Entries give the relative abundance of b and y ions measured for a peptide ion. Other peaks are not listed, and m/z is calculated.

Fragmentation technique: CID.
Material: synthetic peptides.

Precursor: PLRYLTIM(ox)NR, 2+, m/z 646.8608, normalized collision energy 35
211.144	68	b2+
289.162	113	y2+
322.200	45	b5++
367.245	422	b3+
382.210	8	y6++
429.266	32	b7++
436.197	81	y3+
463.742	65	y7++
502.784	146	b8++
530.309	129	b4+
541.792	331	y8++
549.281	152	y4+
559.805	137	b9++
598.334	306	y9++
643.393	7	b5+
650.329	53	y5+
744.440	164	b6+
763.413	182	y6+
857.524	297	b7+
926.476	999	y7+
1004.560	168	b8+
1082.578	19	y8+
1118.603	224	b9+
1195.662	9	y9+

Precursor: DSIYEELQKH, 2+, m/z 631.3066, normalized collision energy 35
203.066	31	b2+
284.172	90	y2+
316.150	121	b3+
327.682	9	y5++
392.203	30	y6++
412.230	79	y3+
473.735	684	y7++
479.214	78	b4+
525.314	207	y4+
530.277	589	y8++
553.772	14	b9++
573.793	870	y9++
608.256	195	b5+
654.357	343	y5+
737.299	171	b6+
783.400	619	y6+
850.383	210	b7+
946.463	999	y7+
978.441	135	b8+
1059.547	53	y8+
1106.536	77	b9+
1146.579	1	y9+

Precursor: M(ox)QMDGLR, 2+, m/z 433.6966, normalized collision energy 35
175.119	84	y1+
276.101	354	b2+
288.203	28	y2+
296.150	11	y5++
345.224	269	y3+
360.179	15	y6++
407.142	200	b3+
460.251	513	y4+
522.169	131	b4+
579.190	11	b5+
591.292	999	y5+
692.274	45	b6+
719.350	94	y6+

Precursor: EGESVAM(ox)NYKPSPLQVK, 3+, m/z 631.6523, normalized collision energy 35
187.071	1	b2+
244.166	1	y4++
246.181	1	y2+
292.692	3	y5++
316.114	5	b3+
374.240	1	y3+
384.734	60	y7++
403.146	2	b4+
448.782	37	y8++
487.324	1	y4+
502.214	12	b5+
530.313	11	y9++
573.251	3	b6+
584.377	13	y5+
587.335	47	y10++
611.774	1	b11++
655.290	1	b12++
660.853	110	y11++
671.409	4	y6+
696.371	999	y12++
720.287	2	b7+
745.905	100	y13++
760.359	1	b14++
768.461	98	y7+
789.421	136	y14++
824.388	1	b15++
834.330	3	b8+
882.453	6	y16++
896.556	1	y8+
997.393	4	b9+
1059.620	1	y9+
1125.488	1	b10+